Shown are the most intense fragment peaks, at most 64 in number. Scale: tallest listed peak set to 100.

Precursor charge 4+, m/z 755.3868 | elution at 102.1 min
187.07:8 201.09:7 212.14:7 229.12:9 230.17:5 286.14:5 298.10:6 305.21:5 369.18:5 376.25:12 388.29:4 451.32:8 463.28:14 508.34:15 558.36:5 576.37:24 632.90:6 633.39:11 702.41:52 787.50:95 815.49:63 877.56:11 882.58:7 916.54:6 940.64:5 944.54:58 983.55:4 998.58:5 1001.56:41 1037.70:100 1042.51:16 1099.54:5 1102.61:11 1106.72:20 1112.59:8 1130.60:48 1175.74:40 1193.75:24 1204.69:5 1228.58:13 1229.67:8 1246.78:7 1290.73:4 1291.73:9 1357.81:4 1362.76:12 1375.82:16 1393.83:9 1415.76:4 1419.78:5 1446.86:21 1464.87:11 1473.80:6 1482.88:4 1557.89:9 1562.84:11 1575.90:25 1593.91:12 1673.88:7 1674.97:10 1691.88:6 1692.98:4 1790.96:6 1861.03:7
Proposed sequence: (tmtpro)-ASLGS(ph)LEGEVEAEASS(ph)PK(tmtpro)GK(tmtpro)
Chance of being right: 99%
Alternative assignments: none
Mods: a TMTpro tag on the N-terminus, phosphorylation on S5, phosphorylation on S16, a TMTpro tag on K18 and a TMTpro tag on K20
Chemical formula: C105[13C]21H213N25[15N]6O48P2
Mass error: -0.0 ppm
Protein match: AHNAK nucleoprotein (Ahnak, E9Q616)
Position in protein: 5521-5540
Taxon: Mus musculus
Observed mass: 3017.518 Da
Matched peaks: int EG = 187.07, int EA = 201.09, int EV = 229.12, int GEV = 286.14, tag ion = 305.21, b1+ = 376.25, y1+ = 451.32, b2+ = 463.28, y2+ = 508.34, b3-H2O+ = 558.36, b3+ = 576.37, y7-H3PO4++ = 632.90, b4+ = 633.39, b5-H3PO4+ = 702.41, b6-H3PO4+ = 815.49, y3+ = 940.64, b7-H3PO4+ = 944.54, b8-H3PO4+ = 1001.56, y4+ = 1037.70, b7+ = 1042.51, b8+ = 1099.54, y5-H3PO4+ = 1106.72, b9-H3PO4+ = 1130.60, y6-H3PO4+ = 1193.75, y5+ = 1204.69, b9+ = 1228.58, b10-H3PO4+ = 1229.67, y6+ = 1291.73, y7+ = 1362.76, y8-H3PO4+ = 1393.83, y9-H3PO4+ = 1464.87, y8-H2O+ = 1473.80, y9+ = 1562.84, y10-H3PO4+ = 1593.91, y10-H2O+ = 1673.88, y10+ = 1691.88, y11-H3PO4+ = 1692.98, y11+ = 1790.96

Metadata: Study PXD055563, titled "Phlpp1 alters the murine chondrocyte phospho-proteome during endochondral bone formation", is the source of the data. The sample was taken from Mus musculus. Recorded for this sample: material: chondrocytes; extract: phosphopeptide enriched (Fe-NTA); fraction: 05. The protein sample was treated with trypsin for digestion. Data acquired on Orbitrap Fusion Lumos.